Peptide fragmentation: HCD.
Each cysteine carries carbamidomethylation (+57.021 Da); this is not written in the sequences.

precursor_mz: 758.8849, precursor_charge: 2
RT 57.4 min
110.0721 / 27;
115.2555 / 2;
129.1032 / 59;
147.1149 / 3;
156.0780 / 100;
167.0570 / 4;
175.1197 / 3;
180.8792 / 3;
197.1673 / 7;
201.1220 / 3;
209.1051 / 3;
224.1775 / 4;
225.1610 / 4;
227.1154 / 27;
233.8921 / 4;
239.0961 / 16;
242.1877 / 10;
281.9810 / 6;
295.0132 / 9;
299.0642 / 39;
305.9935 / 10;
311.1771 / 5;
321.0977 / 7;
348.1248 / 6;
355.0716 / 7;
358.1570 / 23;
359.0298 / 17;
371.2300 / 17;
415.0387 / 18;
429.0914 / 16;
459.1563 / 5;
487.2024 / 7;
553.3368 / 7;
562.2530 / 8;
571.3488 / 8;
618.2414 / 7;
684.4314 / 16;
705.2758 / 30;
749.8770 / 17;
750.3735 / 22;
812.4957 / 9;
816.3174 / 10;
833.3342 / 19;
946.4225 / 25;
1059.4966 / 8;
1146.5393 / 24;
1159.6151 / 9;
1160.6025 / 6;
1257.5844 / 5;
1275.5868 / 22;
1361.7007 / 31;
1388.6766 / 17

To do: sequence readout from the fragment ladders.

Charge 2+ and m/z 758.8849 put the neutral mass of the precursor at 1515.755 Da.

y series, read from the C-terminus, starting from water plus a proton (19.018):
y1 156.0780: +137.0602 = H
y2 227.1154: +71.0374 = A
y3 358.1570: +131.0416 = M
y4 487.2024: +129.0454 = E
y5 618.2414: +131.0390 = M
y6 705.2758: +87.0344 = S
y7 833.3342: +128.0584 = Q
y8 946.4225: +113.0883 = L/I
y9 1059.4966: +113.0741 = L/I
y10 1146.5393: +87.0427 = S
y11 1275.5868: +129.0475 = E
y12 1388.6766: +113.0898 = L/I
From: last y ion; to: whole peptide (MH+); difference: 128.09 = K

b series from the N-terminal end, starting value H+ (1.007):
b2 242.1877: +241.1804 = a gap that fits K + L/I (order open)
b3 371.2300: +129.0423 = E
b5 571.3488: +200.1188 = a gap that fits L/I + S, or T + V (order open)
b6 684.4314: +113.0826 = L/I
b7 812.4957: +128.0643 = Q
b 1159.6151: +347.1194 = a gap (residues unknown)
b 1361.7007: +202.0856 = a gap that fits A + M, or T + T (order open)
Whole peptide (MH+, less water) minus the last b ion: 137.05 = H

Calculated mass 1515.743 Da; matched peptide KLESLLQSMEMAH. These steps cannot tell L from I.

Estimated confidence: 99%
Annotation: immonium H 110.0721, y1 156.0780, y2-H2O 209.1051, b2-H2O 224.1775, b2-NH3 225.1610, y2 227.1154, b2 242.1877, internal SME 348.1248, y3 358.1570, b3 371.2300, y4 487.2024, b5-H2O 553.3368, b5 571.3488, y5 618.2414, b6 684.4314, y6 705.2758, precursor-H2O++ 749.8770, precursor-NH3++ 750.3735, b7 812.4957, y7-NH3 816.3174, y7 833.3342, y8 946.4225, y9 1059.4966, y10 1146.5393, b10 1159.6151, y11-H2O 1257.5844, y11 1275.5868, b12 1361.7007, y12 1388.6766